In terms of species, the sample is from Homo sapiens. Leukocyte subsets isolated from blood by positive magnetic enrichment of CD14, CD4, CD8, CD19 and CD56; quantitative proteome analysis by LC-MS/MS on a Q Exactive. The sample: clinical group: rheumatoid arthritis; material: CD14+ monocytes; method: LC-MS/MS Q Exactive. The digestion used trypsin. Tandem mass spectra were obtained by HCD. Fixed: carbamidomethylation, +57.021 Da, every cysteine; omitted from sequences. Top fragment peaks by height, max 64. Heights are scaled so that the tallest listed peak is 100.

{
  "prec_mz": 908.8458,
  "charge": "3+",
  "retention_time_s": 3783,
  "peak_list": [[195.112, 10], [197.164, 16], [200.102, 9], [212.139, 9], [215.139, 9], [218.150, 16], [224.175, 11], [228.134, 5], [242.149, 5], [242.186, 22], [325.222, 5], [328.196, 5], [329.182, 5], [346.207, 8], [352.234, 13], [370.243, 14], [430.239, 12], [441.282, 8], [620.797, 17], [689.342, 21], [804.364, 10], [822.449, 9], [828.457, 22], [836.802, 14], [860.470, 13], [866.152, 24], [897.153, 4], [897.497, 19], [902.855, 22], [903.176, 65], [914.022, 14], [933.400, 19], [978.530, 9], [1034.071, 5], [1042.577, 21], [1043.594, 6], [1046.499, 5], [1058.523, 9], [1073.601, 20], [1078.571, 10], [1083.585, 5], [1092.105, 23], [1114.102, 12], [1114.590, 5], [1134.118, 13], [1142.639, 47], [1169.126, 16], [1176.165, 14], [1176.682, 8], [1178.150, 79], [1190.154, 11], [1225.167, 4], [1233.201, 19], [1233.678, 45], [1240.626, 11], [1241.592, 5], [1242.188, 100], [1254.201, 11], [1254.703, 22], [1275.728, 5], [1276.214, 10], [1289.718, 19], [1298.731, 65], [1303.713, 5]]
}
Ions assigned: 218.150 y2, 346.207 y3, 1073.601 y9, 914.022 y15^2+, 978.530 y16^2+, 1042.577 y17^2+, 1092.105 y18^2+, 1142.639 y19^2+, 1178.150 y20^2+, 1242.188 y21^2+, 828.457 y21^3+, 1298.731 y22^2+, 866.152 y22^3+, 242.186 b2, 370.243 b3, 441.282 b4, 1190.154 b20^2+, 1254.201 b21^2+, 1289.718 b22^2+, 328.196 y3-18, 329.182 y3-17, 1034.071 y17-17^2+, 1083.585 y18-17^2+, 1134.118 y19-17^2+, 1169.126 y20-18^2+, 1233.678 y21-17^2+, 224.175 b2-18, 352.234 b3-18, 212.139 b4-18^2+, 902.855 precursor-18^3+, 903.176 precursor-17^3+, 200.102 internal QA, 228.134 internal VQ, 242.149 internal LQ, 1254.703 b21^2+ isotope
Proposed peptide: KLQATVQELQKRLDRLEETVQAK
How sure: 0.99
Modified residues: none; Calculated monoisotopic mass: 2723.5294 Da; Mass error: -5.1 ppm; Cleavages seen: 12 of 22; Neutral mass: 2723.516 Da